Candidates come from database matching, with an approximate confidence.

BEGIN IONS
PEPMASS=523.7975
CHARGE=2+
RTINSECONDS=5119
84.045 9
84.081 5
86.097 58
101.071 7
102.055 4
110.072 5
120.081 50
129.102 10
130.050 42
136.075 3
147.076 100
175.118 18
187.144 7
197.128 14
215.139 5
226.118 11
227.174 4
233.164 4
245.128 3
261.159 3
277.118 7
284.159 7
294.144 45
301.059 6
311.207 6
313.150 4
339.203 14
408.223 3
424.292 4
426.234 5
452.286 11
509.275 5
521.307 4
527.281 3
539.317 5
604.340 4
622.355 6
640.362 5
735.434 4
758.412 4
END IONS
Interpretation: LTSPGALLFQ
Chance of being right: 99%
Bonds covered: 5 of 9
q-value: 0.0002
Protein: Mitotic checkpoint serine/threonine-protein kinase BUB1 beta (BUB1B, O60566)
Residues: 1041-1050
Residues whose order the peaks leave open: L1-T2, S3-A6
Peaks accounted for: 147.076 = y1, 86.097 = immonium L/I, 120.081 = immonium F, 294.144 = y2, 130.050 = y1-NH3, 197.128 = b2-H2O, 339.203 = internal-PGAL, 452.286 = internal-PGALL, 226.118 = internal-PGA, 84.045 = immonium Q-NH3, 101.071 = immonium Q, 277.118 = y2-NH3, 284.159 = b3-H2O, 187.144 = a2, 622.355 = b7-H2O, 509.275 = b6-H2O, 215.139 = b2, 640.362 = b7, 313.150 = internal-SPGA, 227.174 = internal-LL, 233.164 = internal-LF-CO, 735.434 = b8-H2O, 527.281 = b6, 261.159 = internal-LF

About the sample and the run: Source species: Homo sapiens. Recorded for this sample: strain: HEK293; material: cell lysate; extract: GFP-Trap affinity pull-down. Cleavage enzyme: trypsin. MS/MS on Q Exactive HF-X, fragmentation by HCD.